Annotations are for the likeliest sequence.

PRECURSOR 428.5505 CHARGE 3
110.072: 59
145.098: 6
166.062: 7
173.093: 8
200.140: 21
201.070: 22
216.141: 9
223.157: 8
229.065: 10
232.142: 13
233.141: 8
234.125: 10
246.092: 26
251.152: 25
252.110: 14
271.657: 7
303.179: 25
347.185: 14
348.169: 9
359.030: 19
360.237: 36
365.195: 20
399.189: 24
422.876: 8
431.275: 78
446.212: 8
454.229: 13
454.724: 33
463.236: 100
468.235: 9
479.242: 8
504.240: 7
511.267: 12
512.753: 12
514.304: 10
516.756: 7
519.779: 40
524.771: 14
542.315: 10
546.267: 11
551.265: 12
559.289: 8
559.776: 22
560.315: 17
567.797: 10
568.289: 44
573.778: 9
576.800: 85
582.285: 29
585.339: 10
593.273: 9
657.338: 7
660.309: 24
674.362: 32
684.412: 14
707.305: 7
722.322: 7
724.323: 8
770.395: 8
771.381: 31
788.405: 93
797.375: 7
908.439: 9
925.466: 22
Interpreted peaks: y3 +GRK (360.237) | y4 +A (431.275) | y4^2 (216.141) | y5 +E (560.315) | y6 +N (674.362) | y7 +N (788.405) | y8 +H (925.466) | y8^2 (463.236) | y9^2 +L (519.779) | y10^2 +N (576.800) | b2 +MN (246.092) | b6 (724.323) | y5-H2O^2 (271.657) | y6-NH3 (657.338) | y7-H2O (770.395) | y7-NH3 (771.381) | y8-NH3 (908.439) | y8-H2O^2 (454.229) | y8-NH3^2 (454.724) | y9-NH3^2 (511.267) | y10-H2O^2 (567.797) | y10-NH3^2 (568.289) | b2-NH3 (229.065) | parent-NH3^3 (422.876) | int LH-CO (223.157) | int LH (251.152) | int HN (252.110) | int NLH (365.195) | int NLHN (479.242) | Imm-H (110.072)
Match: MNLHNNEAGRK
Certainty: 99%
Also possible: nothing close
Modifications: none
Calculated monoisotopic mass: 1282.6201 Da
Intensity explained: 67%
Backbone bonds with an ion: 8 of 10
Residues whose order the peaks leave open: G9-K11

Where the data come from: The biological source of the sample is Homo sapiens. The data were collected using HCD fragmentation.